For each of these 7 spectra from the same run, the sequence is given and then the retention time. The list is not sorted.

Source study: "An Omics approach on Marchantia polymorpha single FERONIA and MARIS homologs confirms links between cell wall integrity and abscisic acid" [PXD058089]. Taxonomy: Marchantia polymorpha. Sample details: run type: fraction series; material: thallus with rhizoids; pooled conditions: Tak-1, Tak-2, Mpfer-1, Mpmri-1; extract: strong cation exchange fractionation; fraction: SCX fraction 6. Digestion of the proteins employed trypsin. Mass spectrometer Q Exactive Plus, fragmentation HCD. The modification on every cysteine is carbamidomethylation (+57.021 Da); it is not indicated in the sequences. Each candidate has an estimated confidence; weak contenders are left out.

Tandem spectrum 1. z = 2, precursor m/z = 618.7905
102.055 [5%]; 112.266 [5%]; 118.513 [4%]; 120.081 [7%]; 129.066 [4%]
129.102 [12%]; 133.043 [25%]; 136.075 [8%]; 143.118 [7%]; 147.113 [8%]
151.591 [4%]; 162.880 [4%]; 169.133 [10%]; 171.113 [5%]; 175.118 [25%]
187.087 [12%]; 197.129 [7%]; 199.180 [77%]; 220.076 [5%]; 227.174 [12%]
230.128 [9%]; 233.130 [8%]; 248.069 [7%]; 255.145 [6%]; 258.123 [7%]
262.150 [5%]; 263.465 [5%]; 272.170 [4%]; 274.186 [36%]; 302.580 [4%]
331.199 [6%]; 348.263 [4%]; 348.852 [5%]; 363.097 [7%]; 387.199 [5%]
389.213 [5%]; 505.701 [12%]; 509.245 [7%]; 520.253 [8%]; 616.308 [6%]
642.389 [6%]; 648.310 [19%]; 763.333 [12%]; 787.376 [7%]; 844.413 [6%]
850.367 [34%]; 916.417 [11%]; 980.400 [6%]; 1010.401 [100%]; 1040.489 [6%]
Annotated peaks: 175.118 -> y1 +R | 274.186 -> y2 +V | 389.213 -> y3 +D | 520.253 -> y4 +M | 648.310 -> y5 +Q | 763.333 -> y6 +D | 850.367 -> y7 +S | 1010.401 -> y8 +C | 505.701 -> y8^2 | 227.174 -> b2 +LI | 387.199 -> b3 +C | 199.180 -> a2 | 220.076 -> int(CS-CO) | 248.069 -> int(CS) | 363.097 -> int(CSD) | 133.043 -> imm(C(cam))
Interpretation: LICSDQMDVR
Chance of being right: 99%
tR = 47.3 min

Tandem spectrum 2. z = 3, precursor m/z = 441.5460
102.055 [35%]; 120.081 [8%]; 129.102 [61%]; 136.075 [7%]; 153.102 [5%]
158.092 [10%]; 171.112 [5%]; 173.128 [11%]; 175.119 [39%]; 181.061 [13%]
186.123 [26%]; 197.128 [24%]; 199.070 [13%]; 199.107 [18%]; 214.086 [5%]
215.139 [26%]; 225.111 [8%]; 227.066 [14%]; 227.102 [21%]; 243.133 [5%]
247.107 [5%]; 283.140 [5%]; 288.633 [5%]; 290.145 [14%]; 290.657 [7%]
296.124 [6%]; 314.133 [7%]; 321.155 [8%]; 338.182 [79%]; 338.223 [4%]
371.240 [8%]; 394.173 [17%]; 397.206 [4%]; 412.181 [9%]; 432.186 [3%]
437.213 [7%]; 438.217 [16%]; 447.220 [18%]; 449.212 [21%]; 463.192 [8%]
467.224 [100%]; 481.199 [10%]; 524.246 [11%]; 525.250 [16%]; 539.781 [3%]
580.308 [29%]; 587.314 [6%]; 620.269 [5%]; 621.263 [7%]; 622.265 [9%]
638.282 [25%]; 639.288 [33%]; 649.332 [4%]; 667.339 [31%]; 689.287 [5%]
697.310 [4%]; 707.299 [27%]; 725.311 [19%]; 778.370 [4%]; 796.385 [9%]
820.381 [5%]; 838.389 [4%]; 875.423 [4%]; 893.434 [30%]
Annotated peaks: 175.119 -> y1 +R | 338.182 -> y2 +Y | 467.224 -> y3 +E | 580.308 -> y4 +L | 290.657 -> y4^2 | 667.339 -> y5 +S | 796.385 -> y6 +E | 893.434 -> y7 +P | 447.220 -> y7^2 | 539.781 -> y9^2 +GK | 158.092 -> y1-NH3 | 321.155 -> y2-NH3 | 449.212 -> y3-H2O | 225.111 -> y3-H2O^2 | 649.332 -> y5-H2O | 778.370 -> y6-H2O | 875.423 -> y7-H2O | 438.217 -> y7-H2O^2 | 227.066 -> b2-H2O | 412.181 -> b4-H2O | 638.282 -> b6-H2O | 725.311 -> b7-H2O | 838.389 -> b8-H2O | 102.055 -> a1 | 186.123 -> int(GK) | 199.107 -> int(PE-CO) | 215.139 -> int(LE-CO) | 227.102 -> int(PE) | 243.133 -> int(LE) | 296.124 -> int(PES-H2O) | 314.133 -> int(PES) | 136.075 -> imm(Y)
Interpretation: EDGKPESLEYR
Chance of being right: 99%
tR = 30.3 min

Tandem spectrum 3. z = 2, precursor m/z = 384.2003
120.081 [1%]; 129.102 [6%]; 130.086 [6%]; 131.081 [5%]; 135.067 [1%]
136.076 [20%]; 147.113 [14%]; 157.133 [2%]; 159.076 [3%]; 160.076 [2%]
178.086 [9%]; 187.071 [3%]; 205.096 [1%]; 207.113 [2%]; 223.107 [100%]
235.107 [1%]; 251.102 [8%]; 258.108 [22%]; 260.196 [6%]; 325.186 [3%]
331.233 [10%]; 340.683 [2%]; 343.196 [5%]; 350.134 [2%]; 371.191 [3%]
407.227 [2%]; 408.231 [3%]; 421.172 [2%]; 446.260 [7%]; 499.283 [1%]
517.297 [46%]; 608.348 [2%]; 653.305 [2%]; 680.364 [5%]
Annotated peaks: 147.113 -> y1 +K | 260.196 -> y2 +I | 331.233 -> y3 +A | 446.260 -> y4 +D | 517.297 -> y5 +A | 680.364 -> y6 +Y | 340.683 -> y6^2 | 251.102 -> b2 +SY | 129.102 -> y1-H2O | 130.086 -> y1-NH3 | 499.283 -> y5-H2O | 223.107 -> a2 | 159.076 -> int(AD-CO) | 187.071 -> int(AD) | 207.113 -> int(YA-CO) | 235.107 -> int(YA) | 258.108 -> int(ADA) | 350.134 -> int(YAD) | 371.191 -> int(ADAI) | 421.172 -> int(YADA) | 136.076 -> imm(Y)
Interpretation: SYADAIK
Chance of being right: 99%
tR = 29.7 min

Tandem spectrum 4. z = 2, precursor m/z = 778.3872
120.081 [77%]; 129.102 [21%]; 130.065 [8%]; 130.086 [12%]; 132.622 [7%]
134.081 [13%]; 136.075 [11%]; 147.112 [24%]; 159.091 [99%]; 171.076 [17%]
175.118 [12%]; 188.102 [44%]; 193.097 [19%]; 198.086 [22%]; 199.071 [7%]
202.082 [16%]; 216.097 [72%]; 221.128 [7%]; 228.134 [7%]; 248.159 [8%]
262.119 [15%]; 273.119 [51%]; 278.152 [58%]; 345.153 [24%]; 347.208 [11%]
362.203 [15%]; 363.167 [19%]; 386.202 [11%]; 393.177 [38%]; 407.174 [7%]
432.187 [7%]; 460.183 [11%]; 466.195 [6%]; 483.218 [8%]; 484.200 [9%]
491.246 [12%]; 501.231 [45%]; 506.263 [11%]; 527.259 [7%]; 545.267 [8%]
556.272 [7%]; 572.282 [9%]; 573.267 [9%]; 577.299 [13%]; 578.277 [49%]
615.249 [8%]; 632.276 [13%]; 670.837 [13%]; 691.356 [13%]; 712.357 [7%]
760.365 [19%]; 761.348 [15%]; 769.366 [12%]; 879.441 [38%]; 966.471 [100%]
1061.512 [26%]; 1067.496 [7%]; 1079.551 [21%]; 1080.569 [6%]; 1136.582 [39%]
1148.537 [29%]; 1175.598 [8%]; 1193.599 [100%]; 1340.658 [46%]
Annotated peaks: 147.112 -> y1 +K | 248.159 -> y2 +T | 362.203 -> y3 +N | 491.246 -> y4 +E | 578.277 -> y5 +S | 691.356 -> y6 +I | 879.441 -> y8 +TS | 966.471 -> y9 +S | 1079.551 -> y10 +L | 1136.582 -> y11 +G | 1193.599 -> y12 +G | 1340.658 -> y13 +F | 670.837 -> y13^2 | 216.097 -> b2 +NT | 363.167 -> b3 +F | 129.102 -> y1-H2O | 130.086 -> y1-NH3 | 1175.598 -> y12-H2O | 712.357 -> y14-H2O^2 | 198.086 -> b2-H2O | 199.071 -> b2-NH3 | 345.153 -> b3-H2O | 460.183 -> b5-NH3 | 572.282 -> b6-H2O | 573.267 -> b6-NH3 | 760.365 -> b8-H2O | 761.348 -> b8-NH3 | 188.102 -> a2 | 769.366 -> p-H2O^2 | 228.134 -> int(GGL) | 262.119 -> int(FGG) | 120.081 -> imm(F)
Interpretation: NTFGGLSTSISENTK
Chance of being right: 99%
tR = 65.5 min

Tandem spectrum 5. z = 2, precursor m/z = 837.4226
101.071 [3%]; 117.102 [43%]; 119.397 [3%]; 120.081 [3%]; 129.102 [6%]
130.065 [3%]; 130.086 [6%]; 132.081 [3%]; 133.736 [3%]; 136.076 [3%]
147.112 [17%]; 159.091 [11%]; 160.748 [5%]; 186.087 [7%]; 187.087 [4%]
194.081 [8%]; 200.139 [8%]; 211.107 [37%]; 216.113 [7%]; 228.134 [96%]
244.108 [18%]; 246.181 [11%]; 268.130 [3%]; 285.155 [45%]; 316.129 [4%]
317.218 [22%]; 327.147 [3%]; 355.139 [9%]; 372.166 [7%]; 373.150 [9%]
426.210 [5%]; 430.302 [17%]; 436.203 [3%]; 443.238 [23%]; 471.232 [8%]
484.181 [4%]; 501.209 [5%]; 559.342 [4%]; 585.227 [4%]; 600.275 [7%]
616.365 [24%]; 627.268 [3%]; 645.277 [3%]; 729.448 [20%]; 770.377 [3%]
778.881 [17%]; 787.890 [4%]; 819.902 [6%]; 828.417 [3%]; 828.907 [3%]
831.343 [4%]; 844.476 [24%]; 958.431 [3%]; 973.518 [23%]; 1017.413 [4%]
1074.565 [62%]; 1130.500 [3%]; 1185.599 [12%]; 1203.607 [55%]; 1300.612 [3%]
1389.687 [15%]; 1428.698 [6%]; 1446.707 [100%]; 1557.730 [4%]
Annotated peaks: 147.112 -> y1 +K | 246.181 -> y2 +V | 317.218 -> y3 +A | 430.302 -> y4 +I | 559.342 -> y5 +E | 616.365 -> y6 +G | 729.448 -> y7 +L | 844.476 -> y8 +D | 973.518 -> y9 +E | 1074.565 -> y10 +T | 1203.607 -> y11 +E | 1389.687 -> y12 +W | 1446.707 -> y13 +G | 787.890 -> y14^2 +Q | 228.134 -> b2 +VQ | 285.155 -> b3 +G | 471.232 -> b4 +W | 600.275 -> b5 +E | 129.102 -> y1-H2O | 130.086 -> y1-NH3 | 1185.599 -> y11-H2O | 1428.698 -> y13-H2O | 1557.730 -> y14-NH3 | 778.881 -> y14-H2O^2 | 211.107 -> b2-NH3 | 268.130 -> b3-NH3 | 200.139 -> a2 | 443.238 -> a4 | 828.417 -> p-H2O^2 | 828.907 -> p-NH3^2 | 186.087 -> int(QG) | 216.113 -> int(GW-CO) | 244.108 -> int(GW) | 316.129 -> int(WE) | 355.139 -> int(GWE-H2O) | 372.166 -> int(QGW) | 373.150 -> int(GWE) | 501.209 -> int(QGWE) | 101.071 -> imm(Q) | 159.091 -> imm(W)
Interpretation: VQGWETEDLGEIAVK
Chance of being right: 99%
tR = 80.6 min

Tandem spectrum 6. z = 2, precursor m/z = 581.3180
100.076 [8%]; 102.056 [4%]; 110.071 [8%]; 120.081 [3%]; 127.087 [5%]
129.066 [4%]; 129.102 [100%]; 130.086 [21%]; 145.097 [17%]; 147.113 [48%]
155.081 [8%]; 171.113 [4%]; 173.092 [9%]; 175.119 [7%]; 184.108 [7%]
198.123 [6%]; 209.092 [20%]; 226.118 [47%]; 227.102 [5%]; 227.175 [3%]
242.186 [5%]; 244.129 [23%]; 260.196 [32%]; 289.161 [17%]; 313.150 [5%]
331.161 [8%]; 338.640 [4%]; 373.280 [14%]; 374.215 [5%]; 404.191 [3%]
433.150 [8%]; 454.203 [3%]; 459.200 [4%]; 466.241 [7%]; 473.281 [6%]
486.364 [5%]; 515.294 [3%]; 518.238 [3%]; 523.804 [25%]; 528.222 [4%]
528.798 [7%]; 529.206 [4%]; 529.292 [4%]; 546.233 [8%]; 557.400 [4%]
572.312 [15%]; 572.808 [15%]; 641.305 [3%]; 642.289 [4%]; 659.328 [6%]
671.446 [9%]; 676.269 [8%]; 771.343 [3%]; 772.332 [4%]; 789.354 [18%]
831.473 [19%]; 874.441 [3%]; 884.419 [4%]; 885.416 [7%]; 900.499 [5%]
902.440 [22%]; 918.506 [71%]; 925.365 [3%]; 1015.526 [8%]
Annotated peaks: 147.113 -> y1 +K | 260.196 -> y2 +L | 373.280 -> y3 +L | 486.364 -> y4 +L | 557.400 -> y5 +A | 671.446 -> y6 +N | 831.473 -> y7 +C | 918.506 -> y8 +S | 523.804 -> y9^2 +K | 244.129 -> b2 +DK | 331.161 -> b3 +S | 676.269 -> b6 +CNA | 338.640 -> b6^2 | 789.354 -> b7 +L | 902.440 -> b8 +L | 1015.526 -> b9 +L | 129.102 -> y1-H2O | 130.086 -> y1-NH3 | 242.186 -> y2-H2O | 900.499 -> y8-H2O | 515.294 -> y9-NH3^2 | 226.118 -> b2-H2O | 227.102 -> b2-NH3 | 313.150 -> b3-H2O | 771.343 -> b7-H2O | 772.332 -> b7-NH3 | 885.416 -> b8-NH3 | 874.441 -> a8 | 572.312 -> p-H2O^2 | 572.808 -> p-NH3^2 | 227.175 -> int(LL) | 433.150 -> int(SCNA) | 459.200 -> int(CNAL)
Interpretation: DKSCNALLLK
Chance of being right: 99%
tR = 40.7 min

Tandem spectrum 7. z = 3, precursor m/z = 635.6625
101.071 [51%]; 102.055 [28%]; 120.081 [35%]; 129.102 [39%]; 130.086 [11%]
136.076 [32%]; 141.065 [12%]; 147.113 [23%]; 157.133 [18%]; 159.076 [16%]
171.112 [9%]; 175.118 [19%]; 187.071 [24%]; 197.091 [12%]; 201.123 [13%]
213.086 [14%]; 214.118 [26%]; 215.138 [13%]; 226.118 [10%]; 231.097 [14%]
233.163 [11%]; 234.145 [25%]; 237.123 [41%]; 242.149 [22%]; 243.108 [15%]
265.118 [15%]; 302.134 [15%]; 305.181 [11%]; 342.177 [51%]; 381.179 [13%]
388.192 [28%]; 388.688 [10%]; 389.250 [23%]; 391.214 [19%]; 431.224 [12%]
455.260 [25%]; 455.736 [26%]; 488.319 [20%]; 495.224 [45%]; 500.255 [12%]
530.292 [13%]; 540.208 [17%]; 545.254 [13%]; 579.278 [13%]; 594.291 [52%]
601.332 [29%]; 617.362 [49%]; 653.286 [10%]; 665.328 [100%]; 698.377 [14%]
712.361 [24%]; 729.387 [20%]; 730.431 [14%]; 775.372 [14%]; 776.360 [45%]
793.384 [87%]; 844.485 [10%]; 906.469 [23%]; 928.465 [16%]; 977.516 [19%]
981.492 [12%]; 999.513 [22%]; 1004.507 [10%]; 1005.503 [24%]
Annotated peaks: 147.113 -> y1 +K | 234.145 -> y2 +S | 381.179 -> y3 +M[Oxidation] | 495.224 -> y4 +N | 594.291 -> y5 +V | 665.328 -> y6 +A | 793.384 -> y7 +Q | 906.469 -> y8 +I | 977.516 -> y9 +A | 214.118 -> b2 +VN | 342.177 -> b3 +Q | 455.260 -> b4 +I | 698.377 -> b7 +GSV | 928.465 -> b9 +TE | 999.513 -> b10 +A | 129.102 -> y1-H2O | 130.086 -> y1-NH3 | 431.224 -> y4-CH4SO | 530.292 -> y5-CH4SO | 601.332 -> y6-CH4SO | 729.387 -> y7-CH4SO | 775.372 -> y7-H2O | 776.360 -> y7-NH3 | 388.192 -> y7-H2O^2 | 388.688 -> y7-NH3^2 | 197.091 -> b2-NH3 | 981.492 -> b10-H2O | 171.112 -> int(IG) | 201.123 -> int(VT) | 213.086 -> int(TE-H2O) | 231.097 -> int(TE) | 242.149 -> int(QI) | 243.108 -> int(NQ) | 302.134 -> int(TEA) | 101.071 -> imm(Q) | 102.055 -> imm(E)
Interpretation: VNQIGSVTEAIQAVNM[Oxidation]SK
Chance of being right: 99%
tR = 80.7 min